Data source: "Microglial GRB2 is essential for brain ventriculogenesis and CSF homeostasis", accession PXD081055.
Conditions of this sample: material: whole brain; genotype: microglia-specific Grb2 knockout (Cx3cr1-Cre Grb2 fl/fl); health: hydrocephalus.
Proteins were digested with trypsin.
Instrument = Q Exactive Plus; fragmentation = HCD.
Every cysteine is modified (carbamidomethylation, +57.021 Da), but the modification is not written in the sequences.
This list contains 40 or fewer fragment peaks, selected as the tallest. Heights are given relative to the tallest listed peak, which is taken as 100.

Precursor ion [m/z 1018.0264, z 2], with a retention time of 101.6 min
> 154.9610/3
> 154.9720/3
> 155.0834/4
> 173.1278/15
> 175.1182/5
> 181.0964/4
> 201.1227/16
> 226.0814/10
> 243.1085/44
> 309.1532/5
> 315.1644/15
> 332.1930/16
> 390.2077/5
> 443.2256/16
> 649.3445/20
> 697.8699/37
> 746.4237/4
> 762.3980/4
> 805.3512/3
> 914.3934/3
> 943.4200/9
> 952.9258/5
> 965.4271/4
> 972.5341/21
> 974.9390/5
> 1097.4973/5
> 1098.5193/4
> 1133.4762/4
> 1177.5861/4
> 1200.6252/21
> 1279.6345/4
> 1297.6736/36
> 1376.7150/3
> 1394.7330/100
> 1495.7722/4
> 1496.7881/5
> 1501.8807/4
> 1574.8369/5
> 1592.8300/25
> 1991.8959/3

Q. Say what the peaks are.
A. 762.3980 = y7, 972.5341 = y9, 1200.6252 = y11, 1297.6736 = y12, 649.3445 = y12^2, 1394.7330 = y13, 697.8699 = y13^2, 1495.7722 = y14, 1592.8300 = y15, 201.1227 = b2, 315.1644 = b3, 443.2256 = b4, 1376.7150 = y13-H2O, 173.1278 = a2, 243.1085 = internal NQ, 1496.7881 = y14 isotope

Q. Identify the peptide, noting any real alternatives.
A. SLNQPTPPPMPILSQSEAK - near certain